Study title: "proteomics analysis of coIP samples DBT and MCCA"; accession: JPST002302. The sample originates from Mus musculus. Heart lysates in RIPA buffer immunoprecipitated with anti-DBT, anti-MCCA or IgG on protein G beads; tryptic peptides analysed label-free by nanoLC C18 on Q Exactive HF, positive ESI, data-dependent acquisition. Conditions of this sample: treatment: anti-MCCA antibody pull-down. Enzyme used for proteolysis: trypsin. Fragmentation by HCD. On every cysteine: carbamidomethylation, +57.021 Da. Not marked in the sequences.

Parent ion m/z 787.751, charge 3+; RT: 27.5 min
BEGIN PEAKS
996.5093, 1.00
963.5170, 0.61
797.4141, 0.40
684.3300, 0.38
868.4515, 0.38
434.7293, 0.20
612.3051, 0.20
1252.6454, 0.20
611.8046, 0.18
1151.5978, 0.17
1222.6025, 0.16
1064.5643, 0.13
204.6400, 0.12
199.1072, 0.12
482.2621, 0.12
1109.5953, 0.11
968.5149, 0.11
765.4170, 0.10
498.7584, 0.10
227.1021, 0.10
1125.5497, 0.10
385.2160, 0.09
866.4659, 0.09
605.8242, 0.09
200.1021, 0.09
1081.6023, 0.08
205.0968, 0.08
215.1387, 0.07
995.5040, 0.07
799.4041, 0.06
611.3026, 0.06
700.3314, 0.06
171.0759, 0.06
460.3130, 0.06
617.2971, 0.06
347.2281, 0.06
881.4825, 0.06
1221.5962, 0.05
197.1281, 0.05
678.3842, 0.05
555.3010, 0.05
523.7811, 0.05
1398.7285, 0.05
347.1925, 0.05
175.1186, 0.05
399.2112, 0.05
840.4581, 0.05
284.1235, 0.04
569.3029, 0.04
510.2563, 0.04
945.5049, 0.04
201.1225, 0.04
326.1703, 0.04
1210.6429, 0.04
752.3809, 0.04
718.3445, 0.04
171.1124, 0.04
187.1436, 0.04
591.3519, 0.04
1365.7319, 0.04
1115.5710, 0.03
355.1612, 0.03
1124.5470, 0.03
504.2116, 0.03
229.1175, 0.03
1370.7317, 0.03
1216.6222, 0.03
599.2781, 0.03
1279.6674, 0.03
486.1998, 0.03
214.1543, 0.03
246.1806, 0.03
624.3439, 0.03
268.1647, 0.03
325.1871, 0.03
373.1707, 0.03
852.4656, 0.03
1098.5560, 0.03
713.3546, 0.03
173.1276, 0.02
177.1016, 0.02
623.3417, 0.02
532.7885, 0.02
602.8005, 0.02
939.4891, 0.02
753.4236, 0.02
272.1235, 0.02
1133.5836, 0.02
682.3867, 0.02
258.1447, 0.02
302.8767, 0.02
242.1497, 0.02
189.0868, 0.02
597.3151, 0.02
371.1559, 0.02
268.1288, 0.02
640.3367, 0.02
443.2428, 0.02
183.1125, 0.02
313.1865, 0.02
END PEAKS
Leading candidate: DIRPSDIAQITSTPTSSMLTVK (99%)
PTMs: none
Theoretical neutral mass: 2360.2257 Da
Bonds covered: 18 of 21
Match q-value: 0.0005
From protein: Titin (Ttn, A2ASS6)
Residues: 22208-22229
Precursor neutral mass: 2360.231 Da
Order not shown by the fragments: D1-I2, P4-S5, V21-K22
Annotation:
y2 246.1806
y3 347.2281
y4 460.3130
y5 591.3519
y6 678.3842
y7 765.4170
y8 866.4659
y9 963.5170
y9++ 482.2621
y10 1064.5643
y10++ 532.7885
y11 1151.5978
y12 1252.6454
y13 1365.7319
b2 229.1175
b3 385.2160
b5 569.3029
b6 684.3300
b7 797.4141
b7++ 399.2112
b8 868.4515
b8++ 434.7293
b9 996.5093
b9++ 498.7584
b10 1109.5953
b10++ 555.3010
b11 1210.6429
b11++ 605.8242
b13 1398.7285
y9-H2O 945.5049
y10-H2O++ 523.7811
y11-H2O 1133.5836
b11-NH3++ 597.3151
b12-H2O 1279.6674
b12-H2O++ 640.3367
a2 201.1225
a8 840.4581
a9 968.5149
a10 1081.6023
a13 1370.7317
int. TS-H2O 171.0759
int. TP-CO 171.1124
int. IT-CO 187.1436
int. TS 189.0868
int. IT-H2O 197.1281
int. TP 199.1072
int. AQ 200.1021
int. QI-CO 214.1543
int. IT 215.1387
int. QI 242.1497
int. IAQ 313.1865
int. PTSS 373.1707
int. PTSSM 504.2116
int. PTSSML 617.2971
Another precursor seems to contribute: FGFPEGSVELYAEK, 2+, precursor 786.88. Ions: b2 205.0968, y3 347.1925, y4 510.2563, y5 623.3417, y6 752.3809, y9 995.5040, y10 1124.5470, y11 1221.5962